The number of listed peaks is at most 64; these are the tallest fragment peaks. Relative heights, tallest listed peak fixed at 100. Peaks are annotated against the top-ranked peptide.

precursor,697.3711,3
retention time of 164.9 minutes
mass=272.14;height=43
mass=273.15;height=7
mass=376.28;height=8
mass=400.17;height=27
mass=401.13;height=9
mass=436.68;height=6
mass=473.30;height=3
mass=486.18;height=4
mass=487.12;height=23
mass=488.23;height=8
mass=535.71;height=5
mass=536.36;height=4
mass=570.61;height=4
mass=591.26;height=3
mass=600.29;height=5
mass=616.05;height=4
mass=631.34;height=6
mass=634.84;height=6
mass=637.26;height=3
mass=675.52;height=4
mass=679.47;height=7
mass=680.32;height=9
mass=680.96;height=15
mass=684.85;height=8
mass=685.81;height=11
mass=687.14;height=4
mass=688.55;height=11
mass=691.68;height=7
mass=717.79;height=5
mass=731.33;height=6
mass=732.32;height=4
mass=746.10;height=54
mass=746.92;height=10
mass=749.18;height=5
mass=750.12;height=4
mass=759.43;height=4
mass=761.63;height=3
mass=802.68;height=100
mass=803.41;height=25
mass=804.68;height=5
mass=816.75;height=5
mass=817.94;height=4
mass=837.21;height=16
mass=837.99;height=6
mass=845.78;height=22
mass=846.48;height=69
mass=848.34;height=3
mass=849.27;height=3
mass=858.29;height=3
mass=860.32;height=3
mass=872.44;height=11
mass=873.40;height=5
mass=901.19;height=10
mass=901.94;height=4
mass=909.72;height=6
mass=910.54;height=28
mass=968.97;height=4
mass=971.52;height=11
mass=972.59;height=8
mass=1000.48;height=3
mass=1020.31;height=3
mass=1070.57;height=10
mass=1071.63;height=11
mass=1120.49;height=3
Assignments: 802.68 [b12++]; 746.10 [b11++]; 272.14 [y2]; 400.17 [y3]; 487.12 [y4]; 845.78 [b13++]; 971.52 [b7]; 872.44 [b6]; 901.19 [b14-H2O++]; 1070.57 [b8]; 680.32 [b10++]; 401.13 [y3 iso1]; 972.59 [b7 iso1]; 488.23 [y4 iso1]; 631.34 [b4]; 731.33 [y6]; 600.29 [y5]; 873.40 [b6 iso1]; 759.43 [b5]; 860.32 [y7]; 1020.31 [y8]
First choice: (+229.16)-SNTVQIVVC(+57.02)EMLSQPR
Confidence: confident, 99%
Lower-ranked matches: n/a
PTMs: a TMT 6/10/11-plex tag on the N-terminus and carbamidomethylation on C9
Mass error: +2.5 ppm
Bonds covered: 11 of 15
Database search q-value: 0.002
Protein match: Platelet endothelial cell adhesion molecule (PECAM1, P16284)
Residues: 397-412
Neutral mass: 2089.091 Da

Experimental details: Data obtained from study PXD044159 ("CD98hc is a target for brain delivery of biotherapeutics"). Origin (species): Homo sapiens. Enzymatic digestion was performed using trypsin. Mass spectrometer Orbitrap Fusion, fragmentation CID. Expect fragment mass errors of up to 0.5 m/z.